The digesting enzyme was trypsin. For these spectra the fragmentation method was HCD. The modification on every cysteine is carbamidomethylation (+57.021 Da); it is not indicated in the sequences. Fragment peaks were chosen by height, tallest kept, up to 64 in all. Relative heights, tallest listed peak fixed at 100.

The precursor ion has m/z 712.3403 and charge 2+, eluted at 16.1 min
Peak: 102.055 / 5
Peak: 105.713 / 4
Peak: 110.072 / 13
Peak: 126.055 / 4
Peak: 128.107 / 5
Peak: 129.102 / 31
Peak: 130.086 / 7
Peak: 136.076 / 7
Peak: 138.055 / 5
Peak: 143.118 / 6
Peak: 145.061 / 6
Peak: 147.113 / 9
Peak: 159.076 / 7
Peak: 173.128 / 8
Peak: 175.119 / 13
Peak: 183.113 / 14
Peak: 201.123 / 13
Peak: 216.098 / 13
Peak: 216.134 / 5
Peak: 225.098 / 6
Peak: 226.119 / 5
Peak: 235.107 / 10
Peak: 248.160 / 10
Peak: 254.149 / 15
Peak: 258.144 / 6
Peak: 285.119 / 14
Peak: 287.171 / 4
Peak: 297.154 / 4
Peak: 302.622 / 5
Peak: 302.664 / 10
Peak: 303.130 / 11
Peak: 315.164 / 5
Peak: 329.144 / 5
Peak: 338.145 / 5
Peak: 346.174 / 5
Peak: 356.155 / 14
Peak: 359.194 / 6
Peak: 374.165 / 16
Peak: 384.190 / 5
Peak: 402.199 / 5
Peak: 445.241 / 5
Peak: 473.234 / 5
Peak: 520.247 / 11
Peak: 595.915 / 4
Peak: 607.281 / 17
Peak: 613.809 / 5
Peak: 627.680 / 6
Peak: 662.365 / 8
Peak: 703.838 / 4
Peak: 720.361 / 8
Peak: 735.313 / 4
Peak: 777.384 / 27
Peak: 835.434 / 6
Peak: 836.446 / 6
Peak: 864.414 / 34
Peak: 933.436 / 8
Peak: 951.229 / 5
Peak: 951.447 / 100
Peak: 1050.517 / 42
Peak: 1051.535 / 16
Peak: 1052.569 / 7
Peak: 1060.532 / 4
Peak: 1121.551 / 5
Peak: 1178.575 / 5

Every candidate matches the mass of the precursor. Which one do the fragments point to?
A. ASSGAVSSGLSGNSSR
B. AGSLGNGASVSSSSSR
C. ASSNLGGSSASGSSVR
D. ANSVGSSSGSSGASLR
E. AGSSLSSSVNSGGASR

Which one? A, ASSGAVSSGLSGNSSR. Series b and y, matched ions: 14 for A, 2 for B, 5 for C, 1 for D and 4 for E.

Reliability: near certain, 99%
Peak assignments: 951.447 y10 | 1050.517 y11 | 864.414 y9 | 777.384 y8 | 607.281 y6 | 374.165 b5 | 285.119 b4-H2O | 356.155 b5-H2O | 183.113 int(LS-H2O) | 216.098 int(SGA) | 175.119 y1 | 201.123 int(LS) | 303.130 b4 | 520.247 y5 | 720.361 y7 | 933.436 y10-H2O | 173.128 int(LS-CO) | 159.076 b2 | 258.144 int(AVS) | 145.061 int(SG) | 1121.551 y12 | 473.234 b6 | 1178.575 y13 | 315.164 int(SGAV) | 346.174 a5 | 445.241 a6